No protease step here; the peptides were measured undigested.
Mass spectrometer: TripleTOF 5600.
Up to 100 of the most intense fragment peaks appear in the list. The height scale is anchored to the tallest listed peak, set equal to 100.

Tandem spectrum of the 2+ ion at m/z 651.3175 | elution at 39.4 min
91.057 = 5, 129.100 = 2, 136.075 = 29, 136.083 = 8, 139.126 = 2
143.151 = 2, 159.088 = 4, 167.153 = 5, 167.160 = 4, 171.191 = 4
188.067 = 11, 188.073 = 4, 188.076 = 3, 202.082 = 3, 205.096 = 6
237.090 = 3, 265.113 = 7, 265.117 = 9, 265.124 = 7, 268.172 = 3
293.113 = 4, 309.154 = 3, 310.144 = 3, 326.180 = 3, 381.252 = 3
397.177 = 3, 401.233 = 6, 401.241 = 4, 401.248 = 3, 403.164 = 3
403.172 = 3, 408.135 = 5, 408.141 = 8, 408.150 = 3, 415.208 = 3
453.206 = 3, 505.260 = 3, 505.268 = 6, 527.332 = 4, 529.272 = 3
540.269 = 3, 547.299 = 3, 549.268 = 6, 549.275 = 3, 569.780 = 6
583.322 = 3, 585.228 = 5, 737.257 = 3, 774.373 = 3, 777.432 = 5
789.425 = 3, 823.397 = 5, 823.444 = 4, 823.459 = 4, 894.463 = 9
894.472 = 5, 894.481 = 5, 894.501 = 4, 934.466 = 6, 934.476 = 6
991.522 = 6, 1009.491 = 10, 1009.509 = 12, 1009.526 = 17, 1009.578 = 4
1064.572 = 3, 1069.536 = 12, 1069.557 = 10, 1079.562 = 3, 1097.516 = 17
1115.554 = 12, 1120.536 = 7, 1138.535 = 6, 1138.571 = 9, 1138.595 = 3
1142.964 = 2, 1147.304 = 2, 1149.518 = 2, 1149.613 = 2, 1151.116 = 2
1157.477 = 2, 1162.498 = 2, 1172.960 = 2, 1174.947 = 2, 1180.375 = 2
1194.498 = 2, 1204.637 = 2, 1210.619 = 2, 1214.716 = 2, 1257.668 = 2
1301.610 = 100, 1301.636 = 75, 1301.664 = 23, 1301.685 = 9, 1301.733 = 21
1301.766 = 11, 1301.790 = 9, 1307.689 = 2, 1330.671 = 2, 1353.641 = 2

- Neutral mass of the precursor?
  It is 1300.620 Da, since (m/z − 1.00728) × 2 gives that value.

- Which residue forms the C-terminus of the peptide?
  That is tryptophan (W).

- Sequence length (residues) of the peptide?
  It has 9 residues.

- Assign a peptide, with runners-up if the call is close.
  1. YEDLERKYW, 0.99

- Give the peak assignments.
  y1 205.096 | y6 894.481 | y7 1009.509 | y7 2+ 505.260 | y8 1138.535 | y8 2+ 569.780 | b2 293.113 | b3 408.141 | b7 934.466 | b8 1097.516 | b8 2+ 549.268 | y8-H2O 1120.536 | b8-H2O 2+ 540.269 | a2 265.117 | a8 1069.536 | parent 1301.610 | imm(Y) 136.075

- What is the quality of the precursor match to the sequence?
  Expected m/z 651.3117; deviation +8.9 ppm.

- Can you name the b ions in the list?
  b2, b3, b7 and b8.

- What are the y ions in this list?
  y1, y6, y7 and y8.